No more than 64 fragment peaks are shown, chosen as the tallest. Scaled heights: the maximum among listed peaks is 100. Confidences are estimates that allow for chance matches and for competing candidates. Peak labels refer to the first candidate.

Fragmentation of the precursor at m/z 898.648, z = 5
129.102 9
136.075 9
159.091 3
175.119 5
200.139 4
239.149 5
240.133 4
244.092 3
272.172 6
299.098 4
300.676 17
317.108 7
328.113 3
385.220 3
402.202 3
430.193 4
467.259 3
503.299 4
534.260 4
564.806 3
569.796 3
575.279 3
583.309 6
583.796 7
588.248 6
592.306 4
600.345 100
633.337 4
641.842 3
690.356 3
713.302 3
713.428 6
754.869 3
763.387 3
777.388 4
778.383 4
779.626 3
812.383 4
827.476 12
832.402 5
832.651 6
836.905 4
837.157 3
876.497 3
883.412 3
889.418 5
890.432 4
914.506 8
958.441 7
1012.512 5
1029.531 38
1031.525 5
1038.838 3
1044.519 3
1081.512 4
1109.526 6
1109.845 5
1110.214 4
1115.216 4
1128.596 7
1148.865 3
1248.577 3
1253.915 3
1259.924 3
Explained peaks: 175.119 [y1], 503.299 [y4], 600.345 [y5], 300.676 [y5++], 713.428 [y6], 827.476 [y7], 914.506 [y8], 1029.531 [y9], 1128.596 [y10], 564.806 [y10++], 385.220 [b3], 592.306 [b10++], 641.842 [b11++], 763.387 [b13++], 1044.519 [b26+++], 1012.512 [y9-NH3], 239.149 [b2-H2O], 240.133 [b2-NH3], 467.259 [b4-NH3], 534.260 [b9-NH3++], 583.796 [b10-NH3++], 633.337 [b11-NH3++], 690.356 [b12-NH3++], 754.869 [b13-NH3++], 244.092 [int(NE)], 299.098 [int(N[Deamidated]SN-H2O)], 317.108 [int(N[Deamidated]SN)], 430.193 [int(N[Deamidated]SNI)], 136.075 [Imm-Y]
Best hit: QKQVKDNENVVNEYSSELEKHQLYIDETVN[Deamidated]SNIPTNLR
Conf.: probable, 90%
Molecular formula: C192H306N54O70 | Monoisotopic mass: 4488.2045 Da | Share of listed intensity explained: 66% | Bond coverage: 13 of 37 | Measured neutral mass: 4488.204 Da | Stretches of unproven order: Q1-Q3, V4-V10, N12-E13, Y14-D26, E27-T28, T35-L37

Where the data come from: The sample was obtained from Homo sapiens. Recorded for this sample: material: ejaculated spermatozoa. Enzyme used for proteolysis: trypsin. The fragments were produced by HCD.